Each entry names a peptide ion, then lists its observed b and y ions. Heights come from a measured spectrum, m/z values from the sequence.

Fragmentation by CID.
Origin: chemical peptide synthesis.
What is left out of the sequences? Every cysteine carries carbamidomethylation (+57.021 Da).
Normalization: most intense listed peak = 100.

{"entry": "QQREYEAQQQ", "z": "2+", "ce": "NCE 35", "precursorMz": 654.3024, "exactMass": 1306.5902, "peaks": [[1033.470, 100, "b8"], [581.268, 71, "b9²⁺"], [275.135, 48, "y2"], [834.374, 48, "b6"], [1161.528, 43, "b9"], [474.231, 33, "y4"], [705.331, 33, "b5"], [905.411, 33, "b7"], [542.268, 24, "b4"], [603.273, 24, "y5"], [257.124, 19, "b2"], [403.194, 19, "y3"], [517.239, 19, "b8²⁺"], [1051.480, 19, "y8"], [413.226, 10, "b3"], [590.273, 5, "y9²⁺"]]}

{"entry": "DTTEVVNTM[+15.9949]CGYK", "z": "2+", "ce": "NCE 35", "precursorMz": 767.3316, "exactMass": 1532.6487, "peaks": [[889.354, 100, "y7"], [988.423, 80, "y8"], [645.309, 39, "b6"], [546.241, 36, "b5"], [1087.491, 28, "y9"], [659.294, 19, "y11²⁺"], [674.264, 16, "y5"], [447.172, 13, "b4"], [527.228, 12, "y4"], [775.311, 12, "y6"], [1387.550, 9, "b12"], [860.400, 7, "b8"], [367.198, 6, "y3"], [1216.534, 6, "y10"], [1007.435, 4, "b9"], [1167.466, 4, "b10"], [310.176, 3, "y2"], [544.249, 2, "y9²⁺"], [709.818, 2, "y12²⁺"], [1224.487, 2, "b11"], [608.770, 1, "y10²⁺"], [1317.581, 1, "y11"]]}

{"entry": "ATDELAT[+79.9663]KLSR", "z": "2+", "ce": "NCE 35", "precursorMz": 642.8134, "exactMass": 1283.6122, "peaks": [[375.235, 100, "y3"], [503.330, 46, "y4"], [262.151, 45, "y2"], [556.771, 40, "y9²⁺"], [607.295, 33, "y10²⁺"], [684.344, 24, "y5"], [601.283, 23, "b6"], [499.258, 22, "y8²⁺"], [417.162, 20, "b4"], [1023.476, 18, "b9"], [530.246, 17, "b5"], [755.381, 15, "y6"], [868.465, 14, "y7"], [512.242, 11, "b9²⁺"], [288.119, 8, "b3"], [910.392, 8, "b8"], [555.758, 7, "b10²⁺"], [1110.508, 6, "b10"], [997.508, 5, "y8"], [434.736, 4, "y7²⁺"], [1112.535, 3, "y9"], [342.676, 2, "y5²⁺"]]}

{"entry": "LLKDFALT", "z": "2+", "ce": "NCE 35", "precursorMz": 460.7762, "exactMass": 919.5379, "peaks": [[451.255, 100, "y4"], [801.487, 43, "b7"], [694.377, 40, "y6"], [401.247, 22, "b7²⁺"], [227.175, 13, "b2"], [688.403, 13, "b6"], [404.234, 7, "y7²⁺"], [233.150, 5, "y2"], [617.366, 4, "b5"], [347.692, 3, "y6²⁺"], [470.297, 3, "b4"], [344.705, 2, "b6²⁺"], [355.270, 2, "b3"], [566.282, 2, "y5"], [807.461, 2, "y7"], [304.187, 1, "y3"]]}

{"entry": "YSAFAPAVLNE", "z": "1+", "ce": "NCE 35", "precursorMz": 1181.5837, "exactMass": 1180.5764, "peaks": [[642.346, 100, "y6"], [807.404, 40, "b8"], [920.488, 37, "b9"], [713.383, 23, "y7"], [1034.531, 23, "b10"], [860.451, 7, "y8"], [708.335, 6, "b7"], [931.488, 6, "y9"], [540.245, 3, "b5"], [545.293, 2, "y5"], [375.187, 1, "y3"], [474.256, 1, "y4"], [637.298, 1, "b6"]]}

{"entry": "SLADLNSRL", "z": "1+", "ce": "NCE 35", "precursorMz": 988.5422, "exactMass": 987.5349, "peaks": [[602.362, 100, "y5"], [489.278, 22, "y4"], [857.448, 21, "b8"], [717.389, 4, "y6"], [788.426, 3, "y7"], [375.235, 2, "y3"], [500.271, 2, "b5"], [701.346, 2, "b7"], [901.510, 2, "y8"], [387.187, 1, "b4"]]}